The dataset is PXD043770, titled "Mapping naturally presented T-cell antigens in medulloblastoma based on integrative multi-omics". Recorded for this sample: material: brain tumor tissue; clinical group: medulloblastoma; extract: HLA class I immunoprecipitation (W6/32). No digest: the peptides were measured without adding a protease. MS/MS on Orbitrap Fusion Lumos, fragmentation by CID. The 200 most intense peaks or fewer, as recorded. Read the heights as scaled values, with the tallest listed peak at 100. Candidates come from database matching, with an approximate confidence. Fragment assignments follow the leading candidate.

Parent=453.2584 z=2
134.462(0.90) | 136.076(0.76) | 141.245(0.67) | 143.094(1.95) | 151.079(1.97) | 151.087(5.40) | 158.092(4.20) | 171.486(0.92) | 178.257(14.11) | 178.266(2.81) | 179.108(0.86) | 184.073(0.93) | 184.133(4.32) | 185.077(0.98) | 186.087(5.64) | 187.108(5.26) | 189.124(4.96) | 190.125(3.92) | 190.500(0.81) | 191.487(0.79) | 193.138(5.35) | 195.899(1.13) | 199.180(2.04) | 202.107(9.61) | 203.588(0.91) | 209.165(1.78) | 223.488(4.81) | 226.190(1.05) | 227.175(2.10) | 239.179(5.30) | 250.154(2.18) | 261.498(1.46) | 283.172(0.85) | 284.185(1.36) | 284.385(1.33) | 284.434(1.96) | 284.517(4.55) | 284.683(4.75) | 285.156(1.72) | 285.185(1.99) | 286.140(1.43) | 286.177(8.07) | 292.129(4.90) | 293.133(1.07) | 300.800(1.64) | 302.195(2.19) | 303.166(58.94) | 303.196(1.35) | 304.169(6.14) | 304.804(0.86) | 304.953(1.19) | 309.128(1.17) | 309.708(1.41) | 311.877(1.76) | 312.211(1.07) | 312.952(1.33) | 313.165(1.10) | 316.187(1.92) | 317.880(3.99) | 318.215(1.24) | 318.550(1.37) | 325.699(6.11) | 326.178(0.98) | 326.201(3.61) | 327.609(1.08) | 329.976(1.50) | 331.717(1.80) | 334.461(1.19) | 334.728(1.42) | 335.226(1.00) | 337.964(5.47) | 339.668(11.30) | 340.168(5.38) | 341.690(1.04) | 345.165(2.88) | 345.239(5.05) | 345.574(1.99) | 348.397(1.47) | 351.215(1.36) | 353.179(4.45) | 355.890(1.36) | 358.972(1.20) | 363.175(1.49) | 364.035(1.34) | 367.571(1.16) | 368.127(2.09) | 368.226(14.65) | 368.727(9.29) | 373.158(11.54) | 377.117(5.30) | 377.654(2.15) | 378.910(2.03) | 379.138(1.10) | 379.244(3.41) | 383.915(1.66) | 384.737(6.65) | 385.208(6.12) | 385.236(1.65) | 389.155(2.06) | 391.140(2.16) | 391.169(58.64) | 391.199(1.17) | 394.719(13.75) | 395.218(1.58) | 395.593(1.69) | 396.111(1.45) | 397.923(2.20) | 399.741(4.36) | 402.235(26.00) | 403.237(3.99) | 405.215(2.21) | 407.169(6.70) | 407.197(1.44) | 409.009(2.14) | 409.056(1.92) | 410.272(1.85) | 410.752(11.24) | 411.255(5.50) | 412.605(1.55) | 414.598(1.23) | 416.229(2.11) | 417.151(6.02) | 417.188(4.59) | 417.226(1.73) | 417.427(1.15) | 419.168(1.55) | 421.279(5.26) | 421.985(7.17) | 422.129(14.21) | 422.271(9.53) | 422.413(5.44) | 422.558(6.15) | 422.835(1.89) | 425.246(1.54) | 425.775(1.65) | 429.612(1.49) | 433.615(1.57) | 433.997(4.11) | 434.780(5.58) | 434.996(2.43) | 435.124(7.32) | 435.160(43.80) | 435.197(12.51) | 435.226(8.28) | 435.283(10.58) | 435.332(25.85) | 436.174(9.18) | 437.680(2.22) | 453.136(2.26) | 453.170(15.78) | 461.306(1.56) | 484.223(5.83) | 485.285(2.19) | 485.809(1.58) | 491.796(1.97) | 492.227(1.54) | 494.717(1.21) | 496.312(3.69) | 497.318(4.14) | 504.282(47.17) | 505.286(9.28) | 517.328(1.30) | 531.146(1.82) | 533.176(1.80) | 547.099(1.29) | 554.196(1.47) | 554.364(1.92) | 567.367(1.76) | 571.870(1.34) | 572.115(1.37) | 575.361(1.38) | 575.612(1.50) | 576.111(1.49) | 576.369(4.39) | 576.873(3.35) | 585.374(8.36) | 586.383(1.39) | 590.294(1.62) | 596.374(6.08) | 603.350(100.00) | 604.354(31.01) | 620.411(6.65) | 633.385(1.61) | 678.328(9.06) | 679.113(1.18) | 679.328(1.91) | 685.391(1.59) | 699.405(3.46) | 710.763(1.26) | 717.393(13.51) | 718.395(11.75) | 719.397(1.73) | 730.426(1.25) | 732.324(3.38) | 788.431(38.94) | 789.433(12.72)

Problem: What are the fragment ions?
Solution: 136.076 -> immonium Y, 189.124 -> y2, 285.156 -> y3-H2O, 286.140 -> y3-NH3, 292.129 -> b2, 293.133 -> b2 13C, 303.166 -> y3, 304.169 -> y3 13C, 385.208 -> y4-NH3, 402.235 -> y4, 403.237 -> y4 13C, 405.215 -> b3, 504.282 -> b4, 505.286 -> b4 13C, 603.350 -> b5, 604.354 -> b5 13C, 717.393 -> b6, 718.395 -> b6 13C, 719.397 -> b6 13C2, 788.431 -> b7, 789.433 -> b7 13C

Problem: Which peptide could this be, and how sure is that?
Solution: YQLVVNAV
Probability: 99%

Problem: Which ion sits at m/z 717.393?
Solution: The ion at m/z 717.393 is b6, corresponding to the first 6 residues (YQLVVN), charge 1+.

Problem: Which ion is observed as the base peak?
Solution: The annotation at m/z 603.350 is b5, which stands for the first 5 residues (YQLVV), charge 1+.